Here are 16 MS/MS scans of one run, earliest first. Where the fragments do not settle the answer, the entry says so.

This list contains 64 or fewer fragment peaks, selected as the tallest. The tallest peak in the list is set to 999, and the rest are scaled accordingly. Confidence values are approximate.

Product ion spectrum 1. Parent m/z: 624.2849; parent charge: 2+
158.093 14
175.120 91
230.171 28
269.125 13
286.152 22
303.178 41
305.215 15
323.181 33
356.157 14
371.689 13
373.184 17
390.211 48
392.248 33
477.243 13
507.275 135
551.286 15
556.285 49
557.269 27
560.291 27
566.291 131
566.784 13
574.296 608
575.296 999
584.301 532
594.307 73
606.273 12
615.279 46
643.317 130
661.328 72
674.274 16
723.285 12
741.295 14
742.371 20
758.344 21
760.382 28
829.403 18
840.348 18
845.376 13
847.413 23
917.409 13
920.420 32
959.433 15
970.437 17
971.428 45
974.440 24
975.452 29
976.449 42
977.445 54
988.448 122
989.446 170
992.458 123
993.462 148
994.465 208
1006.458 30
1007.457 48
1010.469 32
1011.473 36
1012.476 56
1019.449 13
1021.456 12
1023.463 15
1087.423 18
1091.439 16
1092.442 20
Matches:
#1 (tmtpro)-SDS(ph)PSSQR (prob. 0.99)
Mods: a TMTpro tag on the N-terminus and phosphorylation on S3; Formula: C40[13C]7H80N13[15N]2O22P; Explained intensity: 51%; Precursor neutral mass: 1246.555 Da
Interpreted peaks:
175.120 → y1
303.178 → y2
390.211 → y3
477.243 → y4
574.296 → y5
741.295 → y6
392.248 → b1
507.275 → b2
674.274 → b3
158.093 → y1-NH3
286.152 → y2-NH3
373.184 → y3-NH3
556.285 → y5-H2O
557.269 → y5-NH3
643.317 → y6-H3PO4
723.285 → y6-H2O
758.344 → y7-H3PO4
760.382 → b5-H3PO4
840.348 → b5-H2O
847.413 → b6-H3PO4
575.296 → p-H3PO4++
615.279 → p-H2O++
305.215 → whole tag

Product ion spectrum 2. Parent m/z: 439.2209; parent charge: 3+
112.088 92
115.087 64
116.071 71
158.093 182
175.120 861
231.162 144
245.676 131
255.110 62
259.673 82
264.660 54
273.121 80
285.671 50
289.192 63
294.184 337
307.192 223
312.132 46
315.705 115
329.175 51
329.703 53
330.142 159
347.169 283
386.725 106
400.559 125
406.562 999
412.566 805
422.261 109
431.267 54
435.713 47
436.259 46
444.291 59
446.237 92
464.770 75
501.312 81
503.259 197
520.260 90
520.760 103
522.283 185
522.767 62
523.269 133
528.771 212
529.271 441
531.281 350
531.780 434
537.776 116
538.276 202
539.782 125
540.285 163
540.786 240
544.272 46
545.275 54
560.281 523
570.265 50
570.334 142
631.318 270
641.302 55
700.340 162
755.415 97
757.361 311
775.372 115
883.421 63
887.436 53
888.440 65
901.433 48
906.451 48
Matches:
#1 (tmtpro)-RGS(ph)AGGVGDR (prob. 0.99)
Mods: a TMTpro tag on the N-terminus and phosphorylation on S3; Formula: C43[13C]7H88N17[15N]2O20P; Explained intensity: 49%; Protein's organism: Mus musculus; Precursor neutral mass: 1314.641 Da
Interpreted peaks:
175.120 → y1
347.169 → y3
446.237 → y4
503.259 → y5
560.281 → y6
631.318 → y7
231.162 → b1++
259.673 → b2++
435.713 → b6++
158.093 → y1-NH3
273.121 → y2-NH3
330.142 → y3-NH3
700.340 → y8-H3PO4
757.361 → y9-H3PO4
501.312 → b2-NH3
294.184 → b3-H3PO4++
329.703 → b4-H3PO4++
386.725 → b6-H3PO4++
436.259 → b7-H3PO4++
464.770 → b8-H3PO4++
522.283 → b9-H3PO4++
406.562 → p-H3PO4+++
112.088 → imm(R-NH3)

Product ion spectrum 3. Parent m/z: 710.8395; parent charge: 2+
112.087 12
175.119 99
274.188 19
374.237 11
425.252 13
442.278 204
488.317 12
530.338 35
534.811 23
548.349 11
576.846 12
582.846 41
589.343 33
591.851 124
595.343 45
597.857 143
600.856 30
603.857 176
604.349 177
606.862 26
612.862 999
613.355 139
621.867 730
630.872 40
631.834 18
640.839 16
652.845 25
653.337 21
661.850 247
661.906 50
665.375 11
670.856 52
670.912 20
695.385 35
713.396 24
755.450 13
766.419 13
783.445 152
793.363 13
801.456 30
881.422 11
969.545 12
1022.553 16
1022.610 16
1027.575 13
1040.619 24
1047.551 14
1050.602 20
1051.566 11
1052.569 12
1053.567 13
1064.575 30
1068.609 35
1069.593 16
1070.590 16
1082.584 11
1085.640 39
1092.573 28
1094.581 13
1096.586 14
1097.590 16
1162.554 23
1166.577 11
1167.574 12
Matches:
#1 (tmtpro)-S(ph)RPSS(ph)PAVR (prob. 0.90)
#2 (tmtpro)-S(ph)RPS(ph)SPAVR (prob. 0.05)
Same sequence; the site is what is uncertain.
Mods: a TMTpro tag on the N-terminus, phosphorylation on S1 and phosphorylation on S5; Formula: C47[13C]7H96N16[15N]2O22P2; Explained intensity: 16%; Protein's organism: Mus musculus; Precursor neutral mass: 1419.664 Da
Interpreted peaks, taking the likeliest candidate:
175.119 → y1
274.188 → y2
442.278 → y4
793.363 → y7
425.252 → y4-NH3
695.385 → y7-H3PO4
530.338 → b2-H3PO4
881.422 → b5-H3PO4
661.850 → p-H3PO4++
112.087 → imm(R-NH3)

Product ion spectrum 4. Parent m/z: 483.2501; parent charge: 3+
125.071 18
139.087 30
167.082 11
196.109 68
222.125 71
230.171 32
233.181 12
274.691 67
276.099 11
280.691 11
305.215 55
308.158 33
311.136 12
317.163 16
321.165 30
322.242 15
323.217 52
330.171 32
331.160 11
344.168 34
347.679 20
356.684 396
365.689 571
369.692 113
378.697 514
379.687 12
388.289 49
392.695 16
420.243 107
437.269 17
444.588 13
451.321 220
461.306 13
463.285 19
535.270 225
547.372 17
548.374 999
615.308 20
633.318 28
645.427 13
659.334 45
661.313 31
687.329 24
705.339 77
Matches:
#1 (tmtpro)-DDTS(ph)PPK(tmtpro) (prob. 0.90)
#2 (tmtpro)-DDT(ph)SPPK(tmtpro) (prob. 0.10)
Same sequence; the site is what is uncertain.
Mods: a TMTpro tag on the N-terminus, phosphorylation on S4 and a TMTpro tag on K7; Formula: C47[13C]14H101N10[15N]4O23P; Explained intensity: 43%; Protein's organism: Mus musculus; Precursor neutral mass: 1446.728 Da
Interpreted peaks, taking the likeliest candidate:
451.321 → y1
548.374 → y2
274.691 → y2++
645.427 → y3
323.217 → y3++
420.243 → b1
535.270 → b2
705.339 → b4-H3PO4
305.215 → whole tag

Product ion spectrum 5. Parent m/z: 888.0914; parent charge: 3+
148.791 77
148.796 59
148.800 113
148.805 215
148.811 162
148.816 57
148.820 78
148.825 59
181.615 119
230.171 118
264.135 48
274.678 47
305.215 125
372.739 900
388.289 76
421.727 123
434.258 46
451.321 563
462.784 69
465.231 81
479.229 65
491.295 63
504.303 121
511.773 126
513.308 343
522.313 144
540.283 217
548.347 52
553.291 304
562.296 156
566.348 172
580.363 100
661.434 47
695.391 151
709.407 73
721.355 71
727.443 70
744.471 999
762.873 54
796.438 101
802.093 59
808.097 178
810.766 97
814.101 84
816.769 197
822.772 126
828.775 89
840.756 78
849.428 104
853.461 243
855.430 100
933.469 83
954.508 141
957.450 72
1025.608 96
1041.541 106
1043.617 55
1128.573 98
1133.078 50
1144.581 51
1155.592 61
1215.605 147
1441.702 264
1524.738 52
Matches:
#1 (tmtpro)-SRLT(ph)PTT(ph)PESSSTGTEDK(tmtpro) (prob. 0.55)
#2 (tmtpro)-SRLT(ph)PT(ph)TPESSSTGTEDK(tmtpro) (prob. 0.40)
Same sequence; the site is what is uncertain.
Protein's organism: Mus musculus; Precursor neutral mass: 2661.252 Da
Interpreted peaks, taking the likeliest candidate:
451.321 → y1
566.348 → y2
695.391 → y3
796.438 → y4
853.461 → y5
954.508 → y6
1041.541 → y7
1128.573 → y8
1215.605 → y9
1441.702 → y11
721.355 → y11++
548.347 → b2
274.678 → b2++
661.434 → b3
421.727 → b4++
1524.738 → y12-H3PO4
762.873 → y12-H3PO4++
744.471 → b4-H3PO4
372.739 → b4-H3PO4++
511.773 → b6-H2O++
562.296 → b7-H3PO4++
855.430 → p-H3PO4+++
305.215 → whole tag

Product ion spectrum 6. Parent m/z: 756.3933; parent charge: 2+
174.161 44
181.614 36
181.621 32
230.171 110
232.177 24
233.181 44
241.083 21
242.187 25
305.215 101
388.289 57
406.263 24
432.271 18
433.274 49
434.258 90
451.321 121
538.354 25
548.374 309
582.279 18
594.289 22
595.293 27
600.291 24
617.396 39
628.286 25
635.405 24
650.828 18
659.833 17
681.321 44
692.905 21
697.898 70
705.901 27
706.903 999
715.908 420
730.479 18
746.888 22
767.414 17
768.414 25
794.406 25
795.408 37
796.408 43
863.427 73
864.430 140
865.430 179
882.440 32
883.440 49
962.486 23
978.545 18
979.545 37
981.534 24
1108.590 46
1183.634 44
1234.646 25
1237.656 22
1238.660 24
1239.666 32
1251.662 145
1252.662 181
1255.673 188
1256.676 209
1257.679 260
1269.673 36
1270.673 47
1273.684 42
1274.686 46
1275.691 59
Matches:
#1 (tmtpro)-QWS(ph)TSSK(tmtpro) (prob. 0.55)
#2 (tmtpro)-QWST(ph)SSK(tmtpro) (prob. 0.20)
#3 (tmtpro)-QWSTS(ph)SK(tmtpro) (prob. 0.15)
Same sequence; the site is what is uncertain.
Protein's organism: Mus musculus; Precursor neutral mass: 1510.772 Da
Interpreted peaks, taking the likeliest candidate:
451.321 → y1
538.354 → y2
433.274 → b1
981.534 → y6-H3PO4
305.215 → whole tag

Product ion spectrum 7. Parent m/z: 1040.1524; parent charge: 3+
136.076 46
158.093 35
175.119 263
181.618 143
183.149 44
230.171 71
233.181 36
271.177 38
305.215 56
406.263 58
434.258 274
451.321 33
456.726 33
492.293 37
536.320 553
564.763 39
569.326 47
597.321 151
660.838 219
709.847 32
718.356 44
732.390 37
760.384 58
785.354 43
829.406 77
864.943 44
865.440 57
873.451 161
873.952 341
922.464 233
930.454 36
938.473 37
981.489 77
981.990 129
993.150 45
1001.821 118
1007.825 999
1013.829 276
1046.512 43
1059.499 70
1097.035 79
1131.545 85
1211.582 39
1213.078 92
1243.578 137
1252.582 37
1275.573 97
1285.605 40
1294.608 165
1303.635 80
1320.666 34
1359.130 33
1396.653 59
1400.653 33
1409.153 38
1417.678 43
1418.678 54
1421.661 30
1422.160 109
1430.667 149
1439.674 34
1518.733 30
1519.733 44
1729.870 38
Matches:
#1 (tmtpro)-EYYS(ph)TESEPLTNGGQRPSSDTFLR (prob. 0.75)
#2 (tmtpro)-EYYST(ph)ESEPLTNGGQRPSSDTFLR (prob. 0.15)
Same sequence; the site is what is uncertain.
Protein's organism: Mus musculus; Precursor neutral mass: 3117.435 Da
Interpreted peaks, taking the likeliest candidate:
175.119 → y1
536.320 → y4
922.464 → y8
1320.666 → y12
660.838 → y12++
873.451 → y16++
981.489 → y18++
434.258 → b1
597.321 → b2
760.384 → b3
158.093 → y1-NH3
271.177 → y2-NH3
1303.635 → y12-NH3
1417.678 → y13-NH3
1518.733 → y14-NH3
864.943 → y16-NH3++
829.406 → b4-H3PO4
930.454 → b5-H3PO4
1059.499 → b6-H3PO4
1275.573 → b8-H3PO4
406.263 → a1
569.326 → a2
732.390 → a3
136.076 → imm(Y)
305.215 → whole tag
865.440 → y16-NH3++ isotope
981.990 → y18++ isotope
1418.678 → y13-NH3 isotope
1519.733 → y14-NH3 isotope

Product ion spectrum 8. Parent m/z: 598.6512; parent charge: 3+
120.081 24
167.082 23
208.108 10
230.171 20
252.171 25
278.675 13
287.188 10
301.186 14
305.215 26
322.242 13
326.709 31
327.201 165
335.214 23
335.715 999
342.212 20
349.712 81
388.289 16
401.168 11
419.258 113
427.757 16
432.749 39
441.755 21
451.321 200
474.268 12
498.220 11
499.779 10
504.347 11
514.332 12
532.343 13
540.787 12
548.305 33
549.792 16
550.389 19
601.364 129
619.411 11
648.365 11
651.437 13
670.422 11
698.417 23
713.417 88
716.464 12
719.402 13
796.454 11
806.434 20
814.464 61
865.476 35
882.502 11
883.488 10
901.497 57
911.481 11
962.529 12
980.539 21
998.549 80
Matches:
#1 (tmtpro)-NLS(ph)PPSTDFK(tmtpro) (prob. 0.99)
Mods: a TMTpro tag on the N-terminus, phosphorylation on S3 and a TMTpro tag on K10; Formula: C65[13C]14H127N14[15N]4O26P; Explained intensity: 35%; Protein's organism: Mus musculus; Precursor neutral mass: 1792.932 Da
Interpreted peaks:
451.321 → y1
713.417 → y3
814.464 → y4
901.497 → y5
998.549 → y6
499.779 → y6++
548.305 → y7++
419.258 → b1
532.343 → b2
796.454 → y4-H2O
883.488 → y5-H2O
980.539 → y6-H2O
514.332 → b2-H2O
601.364 → b3-H3PO4
698.417 → b4-H3PO4
882.502 → b6-H3PO4
504.347 → a2
401.168 → internal PSTD
498.220 → internal PPSTD
120.081 → imm(F)
305.215 → whole tag

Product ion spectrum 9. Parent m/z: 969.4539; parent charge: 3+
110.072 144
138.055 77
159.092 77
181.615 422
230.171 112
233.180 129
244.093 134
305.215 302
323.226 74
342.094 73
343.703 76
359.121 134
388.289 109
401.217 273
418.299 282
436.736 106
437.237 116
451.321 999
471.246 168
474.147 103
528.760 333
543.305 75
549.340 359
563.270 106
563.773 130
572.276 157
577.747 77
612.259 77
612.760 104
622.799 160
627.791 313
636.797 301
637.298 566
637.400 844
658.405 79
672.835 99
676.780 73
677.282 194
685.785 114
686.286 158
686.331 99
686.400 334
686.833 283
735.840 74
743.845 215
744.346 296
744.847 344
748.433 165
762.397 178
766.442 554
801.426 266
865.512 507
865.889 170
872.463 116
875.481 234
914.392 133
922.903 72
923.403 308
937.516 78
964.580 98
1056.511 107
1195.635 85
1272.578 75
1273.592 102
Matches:
#1 (tmtpro)-LMHDAS(ph)DSEVDQDDVVEWK(tmtpro) (prob. 0.99)
Mods: a TMTpro tag on the N-terminus, phosphorylation on S6 and a TMTpro tag on K19; Formula: C109[13C]14H191N26[15N]4O46PS; Explained intensity: 68%; Protein's organism: Mus musculus; Precursor neutral mass: 2905.340 Da
Interpreted peaks:
451.321 → y1
637.400 → y2
766.442 → y3
865.512 → y4
964.580 → y5
418.299 → b1
549.340 → b2
686.400 → b3
343.703 → b3++
801.426 → b4
401.217 → b4++
872.463 → b5
436.736 → b5++
577.747 → b7++
685.785 → b9++
748.433 → y3-H2O
471.246 → b6-H3PO4++
1056.511 → b7-H3PO4
528.760 → b7-H3PO4++
572.276 → b8-H3PO4++
612.259 → b8-H2O++
1272.578 → b9-H3PO4
636.797 → b9-H3PO4++
676.780 → b9-H2O++
686.331 → b10-H3PO4++
743.845 → b11-H3PO4++
922.903 → b14-H3PO4++
658.405 → a3
244.093 → internal DQ
359.121 → internal DQD
474.147 → internal DQDD
110.072 → imm(H)
159.092 → imm(W)
305.215 → whole tag
437.237 → b5++ isotope
612.760 → b8-H2O++ isotope
686.286 → b9++ isotope
744.346 → b11-H3PO4++ isotope
744.847 → b11-H3PO4++ 2nd isotope
1273.592 → b9-H3PO4 isotope

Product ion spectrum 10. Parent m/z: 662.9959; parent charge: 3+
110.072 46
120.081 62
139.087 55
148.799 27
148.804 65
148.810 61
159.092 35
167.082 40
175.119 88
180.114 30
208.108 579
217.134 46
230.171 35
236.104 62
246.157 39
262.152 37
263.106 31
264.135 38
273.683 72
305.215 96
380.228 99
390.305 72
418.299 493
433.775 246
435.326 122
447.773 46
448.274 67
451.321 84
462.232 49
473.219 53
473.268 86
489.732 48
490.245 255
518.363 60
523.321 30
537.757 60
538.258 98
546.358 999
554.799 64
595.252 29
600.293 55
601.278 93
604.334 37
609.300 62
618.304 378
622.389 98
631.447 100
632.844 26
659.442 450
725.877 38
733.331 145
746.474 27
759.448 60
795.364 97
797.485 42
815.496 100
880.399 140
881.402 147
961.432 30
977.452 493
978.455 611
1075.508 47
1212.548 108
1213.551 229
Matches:
#1 (tmtpro)-LQISS(ph)PPFDQPMSR (prob. 0.98)
Mods: a TMTpro tag on the N-terminus and phosphorylation on S5; Formula: C78[13C]7H137N20[15N]2O28PS; Explained intensity: 54%; Protein's organism: Mus musculus; Precursor neutral mass: 1985.966 Da
Interpreted peaks:
175.119 → y1
262.152 → y2
490.245 → y4
618.304 → y5
733.331 → y6
880.399 → y7
977.452 → y8
537.757 → y9++
418.299 → b1
546.358 → b2
659.442 → b3
746.474 → b4
473.219 → y4-NH3
600.293 → y5-H2O
601.278 → y5-NH3
815.496 → b5-H3PO4
390.305 → a1
518.363 → a2
631.447 → a3
120.081 → imm(F)
305.215 → whole tag
881.402 → y7 isotope

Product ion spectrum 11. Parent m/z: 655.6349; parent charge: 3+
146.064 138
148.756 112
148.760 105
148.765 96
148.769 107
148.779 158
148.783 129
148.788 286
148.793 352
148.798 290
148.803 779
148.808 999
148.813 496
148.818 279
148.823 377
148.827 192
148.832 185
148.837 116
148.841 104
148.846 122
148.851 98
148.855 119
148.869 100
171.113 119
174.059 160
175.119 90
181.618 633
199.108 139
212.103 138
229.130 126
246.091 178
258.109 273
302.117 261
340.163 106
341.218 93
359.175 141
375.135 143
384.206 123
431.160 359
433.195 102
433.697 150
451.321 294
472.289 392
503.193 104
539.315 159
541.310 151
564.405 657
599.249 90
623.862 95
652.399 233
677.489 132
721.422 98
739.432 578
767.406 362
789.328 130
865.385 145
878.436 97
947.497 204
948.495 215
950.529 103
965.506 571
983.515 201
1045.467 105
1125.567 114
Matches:
#1 (ac)-MQEMNLLPTPES(ph)PVTR (prob. 0.99)
Mods: acetylation on the N-terminus and phosphorylation on S12; Formula: C80H134N21O30PS2; Explained intensity: 25%; Protein's organism: Mus musculus; Precursor neutral mass: 1963.883 Da
Interpreted peaks:
175.119 → y1
472.289 → y4
865.385 → y7
433.195 → y7++
174.059 → b1
302.117 → b2
431.160 → b3
789.328 → b6
541.310 → y5-H3PO4
767.406 → y7-H3PO4
384.206 → y7-H3PO4++
965.506 → y9-H3PO4
1045.467 → y9-H2O
146.064 → a1
341.218 → internal NLL
359.175 → internal MNL
375.135 → internal EMN
503.193 → internal QEMN

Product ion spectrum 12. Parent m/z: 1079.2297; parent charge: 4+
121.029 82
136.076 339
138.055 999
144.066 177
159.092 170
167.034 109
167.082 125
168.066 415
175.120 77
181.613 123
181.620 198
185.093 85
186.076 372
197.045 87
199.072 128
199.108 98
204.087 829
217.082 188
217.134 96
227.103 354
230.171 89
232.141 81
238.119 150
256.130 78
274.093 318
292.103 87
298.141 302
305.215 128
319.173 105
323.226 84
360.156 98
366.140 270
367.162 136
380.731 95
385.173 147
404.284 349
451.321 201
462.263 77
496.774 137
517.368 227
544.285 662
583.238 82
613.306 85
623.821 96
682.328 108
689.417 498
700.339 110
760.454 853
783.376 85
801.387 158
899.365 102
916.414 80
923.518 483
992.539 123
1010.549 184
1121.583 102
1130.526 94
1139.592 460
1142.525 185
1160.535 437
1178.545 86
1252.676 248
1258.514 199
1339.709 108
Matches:
#1 (tmtpro)-VLGDAYSELSENSESWEPSAPEASSEPFDTSS(ph)PQSGR (prob. 0.95)
Mods: a TMTpro tag on the N-terminus and phosphorylation on S32; Formula: C174[13C]7H271N44[15N]2O74P; Explained intensity: 59%; Protein's organism: Mus musculus; Precursor neutral mass: 4312.890 Da
Interpreted peaks:
175.120 → y1
232.141 → y2
319.173 → y3
544.285 → y5
899.365 → y8
1258.514 → y11
404.284 → b1
517.368 → b2
689.417 → b4
760.454 → b5
923.518 → b6
1010.549 → b7
1139.592 → b8
1252.676 → b9
1339.709 → b10
613.306 → y6-H3PO4
700.339 → y7-H3PO4
801.387 → y8-H3PO4
916.414 → y9-H3PO4
1160.535 → y11-H3PO4
992.539 → b7-H2O
1121.583 → b8-H2O
167.082 → internal PS-H2O
185.093 → internal PS
199.072 → internal SE-H2O
199.108 → internal EP-CO
217.082 → internal SE
227.103 → internal EP
238.119 → internal PSA-H2O
256.130 → internal PSA
298.141 → internal APE
360.156 → internal PFD
385.173 → internal EPSA
136.076 → imm(Y)
159.092 → imm(W)
305.215 → whole tag

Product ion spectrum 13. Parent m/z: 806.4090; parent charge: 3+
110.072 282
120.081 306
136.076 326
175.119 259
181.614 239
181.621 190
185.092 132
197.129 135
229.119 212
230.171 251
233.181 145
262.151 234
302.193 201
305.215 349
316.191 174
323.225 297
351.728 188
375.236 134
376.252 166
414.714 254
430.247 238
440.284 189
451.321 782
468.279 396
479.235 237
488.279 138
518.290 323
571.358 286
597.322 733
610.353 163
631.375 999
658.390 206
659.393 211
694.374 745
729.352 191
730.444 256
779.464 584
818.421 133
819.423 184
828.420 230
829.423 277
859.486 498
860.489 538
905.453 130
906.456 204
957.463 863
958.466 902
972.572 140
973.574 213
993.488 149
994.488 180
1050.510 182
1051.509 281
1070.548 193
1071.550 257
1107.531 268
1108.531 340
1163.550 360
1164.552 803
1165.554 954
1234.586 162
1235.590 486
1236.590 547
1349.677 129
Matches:
#1 (tmtpro)-SGS(ph)IVELLAGGGSSC(cam)SPVLSR (prob. 0.80)
#2 (tmtpro)-S(ph)GSIVELLAGGGSSC(cam)SPVLSR (prob. 0.15)
Same sequence; the site is what is uncertain.
Protein's organism: Mus musculus; Precursor neutral mass: 2416.205 Da
Interpreted peaks, taking the likeliest candidate:
175.119 → y1
262.151 → y2
375.236 → y3
571.358 → y5
658.390 → y6
818.421 → y7
905.453 → y8
1163.550 → y12
1234.586 → y13
729.352 → b4
828.420 → b5
957.463 → b6
1070.548 → b7
518.290 → b3-H3PO4
631.375 → b4-H3PO4
730.444 → b5-H3PO4
859.486 → b6-H3PO4
972.572 → b7-H3PO4
305.215 → whole tag
860.489 → b6-H3PO4 isotope
958.466 → b6 isotope
1071.550 → b7 isotope

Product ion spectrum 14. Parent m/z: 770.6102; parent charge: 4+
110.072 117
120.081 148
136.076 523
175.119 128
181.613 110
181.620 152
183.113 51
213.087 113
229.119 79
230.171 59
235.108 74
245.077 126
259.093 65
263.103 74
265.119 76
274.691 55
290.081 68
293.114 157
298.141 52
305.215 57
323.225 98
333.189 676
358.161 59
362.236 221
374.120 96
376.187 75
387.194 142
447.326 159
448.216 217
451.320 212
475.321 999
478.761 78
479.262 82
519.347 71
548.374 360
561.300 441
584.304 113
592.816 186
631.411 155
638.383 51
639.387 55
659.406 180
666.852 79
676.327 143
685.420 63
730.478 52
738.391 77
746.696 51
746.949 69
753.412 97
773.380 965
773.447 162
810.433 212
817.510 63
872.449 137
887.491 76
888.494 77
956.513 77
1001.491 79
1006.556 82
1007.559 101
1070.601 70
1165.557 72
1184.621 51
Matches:
#1 (tmtpro)-GLPSNNS(ph)LDFLDEEYEVPDLDGTR (prob. 0.99)
Mods: a TMTpro tag on the N-terminus and phosphorylation on S7; Formula: C124[13C]7H201N30[15N]2O51P; Explained intensity: 69%; Precursor neutral mass: 3078.412 Da
Interpreted peaks:
175.119 → y1
333.189 → y3
448.216 → y4
561.300 → y5
676.327 → y6
773.380 → y7
387.194 → y7++
872.449 → y8
1001.491 → y9
362.236 → b1
475.321 → b2
659.406 → b4
773.447 → b5
887.491 → b6
956.513 → b7-H3PO4
1184.621 → b9-H3PO4
447.326 → a2
631.411 → a4
213.087 → internal PD
229.119 → internal LD
235.108 → internal DF-CO
245.077 → internal DE
259.093 → internal EE
263.103 → internal DF
265.119 → internal EY-CO
293.114 → internal EY
358.161 → internal LDE
374.120 → internal DEE
376.187 → internal LDF
120.081 → imm(F)
136.076 → imm(Y)
305.215 → whole tag
888.494 → b6 isotope

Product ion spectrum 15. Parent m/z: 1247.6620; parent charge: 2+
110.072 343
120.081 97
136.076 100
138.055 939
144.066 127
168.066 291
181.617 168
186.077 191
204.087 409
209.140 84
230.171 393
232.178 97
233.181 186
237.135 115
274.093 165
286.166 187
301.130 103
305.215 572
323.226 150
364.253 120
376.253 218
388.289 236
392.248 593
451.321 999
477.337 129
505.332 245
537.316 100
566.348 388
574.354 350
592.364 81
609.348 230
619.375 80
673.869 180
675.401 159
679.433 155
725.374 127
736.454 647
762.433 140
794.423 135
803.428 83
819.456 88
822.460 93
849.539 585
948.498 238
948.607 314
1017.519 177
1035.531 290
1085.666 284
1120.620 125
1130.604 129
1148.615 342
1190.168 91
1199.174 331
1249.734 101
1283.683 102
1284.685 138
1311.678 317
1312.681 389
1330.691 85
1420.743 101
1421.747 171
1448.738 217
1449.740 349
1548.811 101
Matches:
#1 (tmtpro)-SLSTS(ph)GESLYHVLGLDK(tmtpro) (prob. 0.60)
#2 (tmtpro)-SLST(ph)SGESLYHVLGLDK(tmtpro) (prob. 0.25)
#3 (tmtpro)-SLSTSGES(ph)LYHVLGLDK(tmtpro) (prob. 0.05)
#4 (tmtpro)-SLS(ph)TSGESLYHVLGLDK(tmtpro) (prob. 0.05)
Same sequence; the site is what is uncertain.
Protein's organism: Mus musculus; Precursor neutral mass: 2493.309 Da
Interpreted peaks, taking the likeliest candidate:
451.321 → y1
566.348 → y2
679.433 → y3
736.454 → y4
849.539 → y5
948.607 → y6
1085.666 → y7
392.248 → b1
505.332 → b2
592.364 → b3
574.354 → b3-H2O
675.401 → b4-H2O
762.433 → b5-H3PO4
819.456 → b6-H3PO4
948.498 → b7-H3PO4
1035.531 → b8-H3PO4
1148.615 → b9-H3PO4
1311.678 → b10-H3PO4
1448.738 → b11-H3PO4
364.253 → a1
477.337 → a2
209.140 → internal HV-CO
237.135 → internal HV
301.130 → internal YH
110.072 → imm(H)
136.076 → imm(Y)
305.215 → whole tag
1312.681 → b10-H3PO4 isotope
1449.740 → b11-H3PO4 isotope

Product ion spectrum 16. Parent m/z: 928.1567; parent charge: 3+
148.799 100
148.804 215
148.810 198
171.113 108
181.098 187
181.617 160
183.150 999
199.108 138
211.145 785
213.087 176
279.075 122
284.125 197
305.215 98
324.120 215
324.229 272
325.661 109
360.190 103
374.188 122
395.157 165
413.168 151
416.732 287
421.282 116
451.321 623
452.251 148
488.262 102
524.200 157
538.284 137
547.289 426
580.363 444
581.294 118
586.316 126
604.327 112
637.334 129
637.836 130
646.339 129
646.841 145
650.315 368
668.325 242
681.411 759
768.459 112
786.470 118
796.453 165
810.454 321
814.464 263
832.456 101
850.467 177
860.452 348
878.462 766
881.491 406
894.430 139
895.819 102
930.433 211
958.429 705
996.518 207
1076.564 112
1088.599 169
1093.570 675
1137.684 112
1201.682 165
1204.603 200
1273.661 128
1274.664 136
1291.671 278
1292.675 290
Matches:
#1 (tmtpro)-M(ox)ESPIPILPLPT(ph)PDAETEK(tmtpro) (prob. 0.90)
#2 (tmtpro)-M(ox)ES(ph)PIPILPLPTPDAETEK(tmtpro) (prob. 0.10)
Same sequence; the site is what is uncertain.
Mods: a TMTpro tag on the N-terminus, oxidation on M1, phosphorylation on T12 and a TMTpro tag on K19; Formula: C109[13C]14H203N22[15N]4O41PS; Explained intensity: 66%; Precursor neutral mass: 2781.448 Da
Interpreted peaks, taking the likeliest candidate:
451.321 → y1
580.363 → y2
681.411 → y3
810.454 → y4
881.491 → y5
996.518 → y6
1093.570 → y7
547.289 → y7++
452.251 → b1
581.294 → b2
668.325 → b3
878.462 → b5
1088.599 → b7
1201.682 → b8
538.284 → y7-H2O++
1273.661 → y9-H3PO4
637.334 → y9-H3PO4++
604.327 → b3-CH4SO
650.315 → b3-H2O
814.464 → b5-CH4SO
860.452 → b5-H2O
1137.684 → b8-CH4SO
850.467 → a5
183.150 → internal PI-CO
211.145 → internal PI
213.087 → internal PD
279.075 → internal PT(ph)
284.125 → internal PDA
324.229 → internal IPI
413.168 → internal PDAE
421.282 → internal PIPI
305.215 → whole tag
637.836 → y9-H3PO4++ isotope
1274.664 → y9-H3PO4 isotope

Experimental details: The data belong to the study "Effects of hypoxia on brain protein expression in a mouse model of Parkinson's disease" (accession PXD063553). In terms of species, the sample is from Mus musculus. The study tests whether chronic continuous hypoxia (11% oxygen) prevents neurodegeneration in a mouse Parkinson's disease model made by intrastriatal injection of alpha-synuclein preformed fibrils, with alpha-synuclein monomer as the control. Substantia nigra proteomes and phosphoproteomes from four groups (monomer or fibril injection, each under normoxia or hypoxia) were quantified by TMTpro multiplexing. The sample: strain: C57BL/6J; material: substantia nigra; extract: phosphopeptide enrichment (Fe-NTA); method: TMTpro multiplex, Orbitrap LC-MS/MS; mixed conditions: alpha-synuclein monomer or preformed fibril injection, normoxia (21% oxygen) or hypoxia (11% oxygen). Protein digestion was performed with trypsin. Fragment ions were generated by HCD.